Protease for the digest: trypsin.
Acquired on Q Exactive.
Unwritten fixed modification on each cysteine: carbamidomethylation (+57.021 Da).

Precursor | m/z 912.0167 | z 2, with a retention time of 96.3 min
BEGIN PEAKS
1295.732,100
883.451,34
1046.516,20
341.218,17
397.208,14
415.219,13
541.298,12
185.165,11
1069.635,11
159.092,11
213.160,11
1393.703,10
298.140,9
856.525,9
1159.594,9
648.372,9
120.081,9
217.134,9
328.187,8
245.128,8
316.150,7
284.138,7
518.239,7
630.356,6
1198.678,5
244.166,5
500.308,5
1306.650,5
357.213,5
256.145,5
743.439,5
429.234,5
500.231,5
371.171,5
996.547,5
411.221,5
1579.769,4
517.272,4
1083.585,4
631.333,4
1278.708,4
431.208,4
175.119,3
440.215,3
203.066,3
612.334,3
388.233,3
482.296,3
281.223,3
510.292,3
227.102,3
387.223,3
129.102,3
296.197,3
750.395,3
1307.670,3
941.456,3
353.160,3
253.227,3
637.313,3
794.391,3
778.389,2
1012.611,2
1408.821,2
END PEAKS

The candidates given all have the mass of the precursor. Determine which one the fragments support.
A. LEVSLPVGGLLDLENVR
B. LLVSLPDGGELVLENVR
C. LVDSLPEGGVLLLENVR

The peptide is LVDSLPEGGVLLLENVR (C). Ion types: b and y; matched: 5 for A, 4 for B and 15 for C.

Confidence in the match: 99%
Annotated peaks: [(1295.732, "y12"), (397.208, "b4-H2O"), (415.219, "b4"), (185.165, "a2"), (1069.635, "y10"), (213.160, "b2"), (298.140, "internal DSL-H2O"), (856.525, "y7"), (648.372, "y12 2+"), (328.187, "b3"), (316.150, "internal DSL"), (630.356, "y5"), (1198.678, "y11"), (743.439, "y6"), (517.272, "y4"), (1278.708, "y12-NH3"), (175.119, "y1"), (440.215, "internal PEGGV"), (203.066, "internal DS"), (388.233, "y3"), (510.292, "b5-H2O"), (227.102, "internal PE"), (387.223, "a4"), (1012.611, "y9"), (1408.821, "y13")]